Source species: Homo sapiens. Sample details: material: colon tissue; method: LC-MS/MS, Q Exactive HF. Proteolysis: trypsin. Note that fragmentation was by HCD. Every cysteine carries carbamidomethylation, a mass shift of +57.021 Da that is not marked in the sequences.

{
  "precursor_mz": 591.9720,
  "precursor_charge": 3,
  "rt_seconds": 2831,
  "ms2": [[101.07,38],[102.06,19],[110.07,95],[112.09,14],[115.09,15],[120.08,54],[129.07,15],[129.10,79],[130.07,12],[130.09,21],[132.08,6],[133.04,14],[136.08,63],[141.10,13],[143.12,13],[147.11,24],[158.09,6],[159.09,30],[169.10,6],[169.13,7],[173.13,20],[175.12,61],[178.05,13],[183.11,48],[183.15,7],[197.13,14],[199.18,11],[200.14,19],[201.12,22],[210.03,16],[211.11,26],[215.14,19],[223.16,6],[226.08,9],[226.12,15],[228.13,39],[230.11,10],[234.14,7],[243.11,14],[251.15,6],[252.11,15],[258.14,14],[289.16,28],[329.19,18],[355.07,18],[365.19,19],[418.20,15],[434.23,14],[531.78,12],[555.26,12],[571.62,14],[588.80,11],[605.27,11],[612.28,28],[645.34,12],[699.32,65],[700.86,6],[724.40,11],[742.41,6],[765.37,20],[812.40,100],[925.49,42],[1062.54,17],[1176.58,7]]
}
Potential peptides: {"LNQELNHILSGHENR": "99%"}
Monoisotopic mass: 1772.8918 Da | Precursor error: +1.3 ppm | Bond coverage: 12 of 14 | Protein: Coiled-coil domain-containing protein 149 (CCDC149, Q6ZUS6) | Location: 140-154 | Protein's organism: Homo sapiens | Order not fixed by the main ion series: L1-N2, Q3-E4
Explained peaks: 101.07: imm Q, 102.06: imm E, 110.07: imm H, 112.09: imm R-NH3, 158.09: y1-NH3, 173.13: int. LS-CO, 175.12: y1, 183.11: int. LS-H2O, 200.14: a2, 201.12: int. LS, 211.11: b2-NH3, 223.16: int. HI-CO, 228.13: b2, 243.11: int. NQ, 251.15: int. HI, 252.11: int. NH, 258.14: int. LSG, 289.16: y2, 365.19: int. LNH, 418.20: y3, 531.78: y9++, 555.26: y4, 588.80: y10++, 612.28: y5, 645.34: y11++, 699.32: y6, 700.86: y12-H2O++, 765.37: y13-NH3++, 812.40: y7, 925.49: y8, 1062.54: y9, 1176.58: y10